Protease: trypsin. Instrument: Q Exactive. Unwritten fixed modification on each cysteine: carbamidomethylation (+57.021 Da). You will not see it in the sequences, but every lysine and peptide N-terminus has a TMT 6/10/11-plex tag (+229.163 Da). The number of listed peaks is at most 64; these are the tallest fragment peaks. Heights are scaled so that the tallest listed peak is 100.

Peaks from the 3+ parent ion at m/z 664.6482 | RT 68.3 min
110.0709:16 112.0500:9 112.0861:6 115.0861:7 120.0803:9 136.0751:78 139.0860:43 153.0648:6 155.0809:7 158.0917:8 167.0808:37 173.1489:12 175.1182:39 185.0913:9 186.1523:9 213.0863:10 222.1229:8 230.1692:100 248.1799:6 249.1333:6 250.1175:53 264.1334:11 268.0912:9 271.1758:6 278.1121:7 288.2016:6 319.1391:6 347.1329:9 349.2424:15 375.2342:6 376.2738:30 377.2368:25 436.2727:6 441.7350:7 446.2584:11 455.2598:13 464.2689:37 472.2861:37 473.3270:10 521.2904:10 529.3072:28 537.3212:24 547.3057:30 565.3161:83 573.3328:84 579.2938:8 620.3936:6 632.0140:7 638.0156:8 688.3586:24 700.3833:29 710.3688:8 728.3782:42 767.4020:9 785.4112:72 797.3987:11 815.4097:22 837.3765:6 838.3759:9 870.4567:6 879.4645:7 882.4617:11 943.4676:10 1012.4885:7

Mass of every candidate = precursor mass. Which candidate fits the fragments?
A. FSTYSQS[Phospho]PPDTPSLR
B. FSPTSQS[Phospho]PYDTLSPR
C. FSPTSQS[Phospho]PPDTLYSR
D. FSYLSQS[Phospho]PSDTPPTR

Option A, FSTYSQS[Phospho]PPDTPSLR.

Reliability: high, 99%
Fragment matches: 112.0861 -> imm. R-NH3 | 120.0803 -> imm. F | 136.0751 -> imm. Y | 158.0917 -> y1-NH3+ | 167.0808 -> int(PS-H2O) | 175.1182 -> y1+ | 185.0913 -> int(PS) | 213.0863 -> int(PD) | 230.1692 -> whole tag | 271.1758 -> y2-NH3+ | 288.2016 -> y2+ | 349.2424 -> a1+ | 375.2342 -> y3+ | 377.2368 -> b1+ | 436.2727 -> a2+ | 441.7350 -> y8++ | 446.2584 -> b2-H2O+ | 455.2598 -> y4-NH3+ | 464.2689 -> b2+ | 472.2861 -> y4+ | 537.3212 -> a3+ | 547.3057 -> b3-H2O+ | 565.3161 -> b3+ | 573.3328 -> y5+ | 688.3586 -> y6+ | 700.3833 -> a4+ | 710.3688 -> b4-H2O+ | 728.3782 -> b4+ | 767.4020 -> y7-H2O+ | 785.4112 -> y7+ | 797.3987 -> b5-H2O+ | 815.4097 -> b5+ | 882.4617 -> y8+ | 943.4676 -> b6+ | 1012.4885 -> b7-H3PO4+